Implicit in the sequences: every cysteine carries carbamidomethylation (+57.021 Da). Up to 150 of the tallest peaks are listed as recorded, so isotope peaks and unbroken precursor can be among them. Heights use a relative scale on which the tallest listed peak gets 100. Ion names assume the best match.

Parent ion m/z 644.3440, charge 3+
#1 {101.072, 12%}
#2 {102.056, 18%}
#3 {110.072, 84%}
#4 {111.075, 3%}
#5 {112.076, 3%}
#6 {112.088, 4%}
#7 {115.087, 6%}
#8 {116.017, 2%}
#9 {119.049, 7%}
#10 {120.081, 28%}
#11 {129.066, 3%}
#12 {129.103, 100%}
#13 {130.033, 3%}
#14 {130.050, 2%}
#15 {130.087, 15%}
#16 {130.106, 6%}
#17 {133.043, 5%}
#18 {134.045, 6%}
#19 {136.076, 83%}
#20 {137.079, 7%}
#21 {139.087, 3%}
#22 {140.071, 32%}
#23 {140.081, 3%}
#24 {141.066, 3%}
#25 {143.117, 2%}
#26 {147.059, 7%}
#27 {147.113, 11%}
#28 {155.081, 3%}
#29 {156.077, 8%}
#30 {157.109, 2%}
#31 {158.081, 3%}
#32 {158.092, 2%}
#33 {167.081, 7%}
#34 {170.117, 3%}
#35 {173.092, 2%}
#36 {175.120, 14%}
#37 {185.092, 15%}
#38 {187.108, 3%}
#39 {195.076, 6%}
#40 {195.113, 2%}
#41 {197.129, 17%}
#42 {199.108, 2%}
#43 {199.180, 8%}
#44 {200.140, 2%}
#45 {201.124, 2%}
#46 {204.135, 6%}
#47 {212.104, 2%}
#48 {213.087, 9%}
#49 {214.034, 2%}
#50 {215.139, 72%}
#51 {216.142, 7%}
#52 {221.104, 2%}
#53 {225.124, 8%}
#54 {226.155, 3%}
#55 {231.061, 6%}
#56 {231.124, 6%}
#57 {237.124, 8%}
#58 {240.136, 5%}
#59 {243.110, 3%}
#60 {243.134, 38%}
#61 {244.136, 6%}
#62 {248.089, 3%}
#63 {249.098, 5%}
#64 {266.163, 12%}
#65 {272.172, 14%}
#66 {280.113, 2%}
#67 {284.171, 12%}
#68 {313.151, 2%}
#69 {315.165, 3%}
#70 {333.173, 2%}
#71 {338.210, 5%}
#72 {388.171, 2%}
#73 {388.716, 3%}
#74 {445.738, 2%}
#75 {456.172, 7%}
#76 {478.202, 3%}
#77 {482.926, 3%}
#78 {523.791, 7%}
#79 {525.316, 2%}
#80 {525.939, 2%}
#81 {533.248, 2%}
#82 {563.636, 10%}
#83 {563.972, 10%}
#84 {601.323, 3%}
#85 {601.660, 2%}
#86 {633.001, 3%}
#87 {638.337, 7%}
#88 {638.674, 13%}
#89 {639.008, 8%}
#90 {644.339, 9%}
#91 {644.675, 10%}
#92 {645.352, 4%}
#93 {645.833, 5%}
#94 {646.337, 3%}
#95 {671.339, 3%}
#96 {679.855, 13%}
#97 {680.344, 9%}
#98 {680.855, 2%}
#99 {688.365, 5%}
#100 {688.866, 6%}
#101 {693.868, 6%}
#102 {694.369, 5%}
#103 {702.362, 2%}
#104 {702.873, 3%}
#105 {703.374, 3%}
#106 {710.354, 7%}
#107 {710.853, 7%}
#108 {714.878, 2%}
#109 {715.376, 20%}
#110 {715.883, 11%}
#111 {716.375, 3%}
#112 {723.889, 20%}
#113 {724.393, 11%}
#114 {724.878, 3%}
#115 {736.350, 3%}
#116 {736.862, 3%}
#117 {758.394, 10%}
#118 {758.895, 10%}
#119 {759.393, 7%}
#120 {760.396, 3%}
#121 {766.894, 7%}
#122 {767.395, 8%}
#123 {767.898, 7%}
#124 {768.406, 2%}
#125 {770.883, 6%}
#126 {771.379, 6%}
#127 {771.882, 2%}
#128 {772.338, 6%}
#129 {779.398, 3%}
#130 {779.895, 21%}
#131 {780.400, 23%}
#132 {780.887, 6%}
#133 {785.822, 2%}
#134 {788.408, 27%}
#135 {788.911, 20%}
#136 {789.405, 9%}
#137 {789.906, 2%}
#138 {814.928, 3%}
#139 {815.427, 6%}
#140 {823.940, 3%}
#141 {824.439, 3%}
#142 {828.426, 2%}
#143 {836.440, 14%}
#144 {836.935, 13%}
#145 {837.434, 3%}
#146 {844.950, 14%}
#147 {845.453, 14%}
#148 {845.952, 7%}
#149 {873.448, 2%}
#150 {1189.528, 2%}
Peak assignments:
m/z 175.120: y1
m/z 272.172: y2
m/z 388.716: y6^2
m/z 445.738: y7^2
m/z 523.791: y8^2
m/z 688.365: y11^2
m/z 723.889: y12^2
m/z 788.408: y13^2
m/z 525.939: y13^3
m/z 844.950: y14^2
m/z 563.636: y14^3
m/z 243.134: b2
m/z 157.109: y1-18
m/z 158.092: y1-17
m/z 873.448: y7-17
m/z 679.855: y11-17^2
m/z 714.878: y12-18^2
m/z 715.376: y12-17^2
m/z 779.398: y13-18^2
m/z 779.895: y13-17^2
m/z 836.440: y14-17^2
m/z 225.124: b2-18
m/z 338.210: b3-18
m/z 102.056: a1
m/z 215.139: a2
m/z 638.337: prec-18^3
m/z 638.674: prec-17^3
m/z 110.072: immonium H
m/z 112.088: immonium R-17
m/z 111.075: immonium H M+1
m/z 216.142: a2 M+1
m/z 244.136: b2 M+1
m/z 563.972: y14^3 M+1
m/z 639.008: prec-17^3 M+1
m/z 688.866: y11^2 M+1
m/z 715.883: y12-17^2 M+1
m/z 724.393: y12^2 M+1
m/z 780.400: y13-17^2 M+1
m/z 788.911: y13^2 M+1
m/z 836.935: y14-17^2 M+1
m/z 837.434: y14-17^2 M+2
m/z 845.453: y14^2 M+1
m/z 845.952: y14^2 M+2
Proposed sequence: ELIEASLERNPNHRPR
ID confidence: confident
Next best: none in contention
Elemental formula: C81H135N29O26
Matched intensity: 44%
Cleavages seen: 9 of 15
Taxon: Homo sapiens
Stretches of unproven order: E1-L2, S6-E8, P11-R14

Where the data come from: The sample was obtained from Homo sapiens. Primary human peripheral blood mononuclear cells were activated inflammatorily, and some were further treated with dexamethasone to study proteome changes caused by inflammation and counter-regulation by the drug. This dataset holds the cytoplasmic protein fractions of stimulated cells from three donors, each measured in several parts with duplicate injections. Recorded for this sample: material: peripheral blood mononuclear cells; treatment: inflammatory stimulation; extract: cytoplasmic protein fraction; method: Q Exactive, shotgun LC-MS/MS. Protease: trypsin. Fragmentation: HCD.